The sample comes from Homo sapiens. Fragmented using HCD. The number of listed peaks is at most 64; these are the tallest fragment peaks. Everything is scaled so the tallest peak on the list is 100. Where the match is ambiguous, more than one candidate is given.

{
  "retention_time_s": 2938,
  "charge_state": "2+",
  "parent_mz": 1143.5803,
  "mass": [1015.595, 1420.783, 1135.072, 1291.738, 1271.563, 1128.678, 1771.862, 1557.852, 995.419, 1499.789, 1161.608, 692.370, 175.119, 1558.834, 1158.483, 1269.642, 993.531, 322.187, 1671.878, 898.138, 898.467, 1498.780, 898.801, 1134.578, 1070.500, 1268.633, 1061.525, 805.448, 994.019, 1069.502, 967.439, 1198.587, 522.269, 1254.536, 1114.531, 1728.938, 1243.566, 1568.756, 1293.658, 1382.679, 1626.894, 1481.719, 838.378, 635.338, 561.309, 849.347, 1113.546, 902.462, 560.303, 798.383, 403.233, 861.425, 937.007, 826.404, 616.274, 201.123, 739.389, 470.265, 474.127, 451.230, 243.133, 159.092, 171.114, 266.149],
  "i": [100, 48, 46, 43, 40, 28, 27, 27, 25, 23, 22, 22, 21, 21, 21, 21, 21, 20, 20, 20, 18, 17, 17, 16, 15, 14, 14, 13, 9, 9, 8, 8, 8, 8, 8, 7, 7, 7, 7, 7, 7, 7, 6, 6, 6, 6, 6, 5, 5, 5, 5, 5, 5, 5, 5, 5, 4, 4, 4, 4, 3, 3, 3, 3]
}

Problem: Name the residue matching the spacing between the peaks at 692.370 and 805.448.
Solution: Difference 113.078, in line with leucine or isoleucine (L/I) (residue mass 113.084).

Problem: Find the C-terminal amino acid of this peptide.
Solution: R (arginine).

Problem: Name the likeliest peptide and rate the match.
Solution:
1. ANDNSLNHEYLPILGLAEFR - 0.99

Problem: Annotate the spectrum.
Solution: 175.119 y1 | 322.187 y2 | 451.230 y3 | 522.269 y4 | 692.370 y6 | 805.448 y7 | 1015.595 y9 | 1128.678 y10 | 1291.738 y11 | 1420.783 y12 | 1557.852 y13 | 1671.878 y14 | 993.531 y17^2 | 995.419 b9 | 1158.483 b10 | 1271.563 b11 | 1481.719 b13 | 826.404 b15^2 | 849.347 b8-NH3 | 1254.536 b11-NH3 | 1243.566 a11 | 1134.578 precursor-H2O^2 | 1135.072 precursor-NH3^2 | 171.114 internal LG | 201.123 internal SL

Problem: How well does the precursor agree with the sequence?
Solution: +0.9 ppm, based on a calculated m/z of 1143.5793.

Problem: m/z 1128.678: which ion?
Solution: The ion y10 accounts for m/z 1128.678: the last 10 residues (LPILGLAEFR), charge 1+.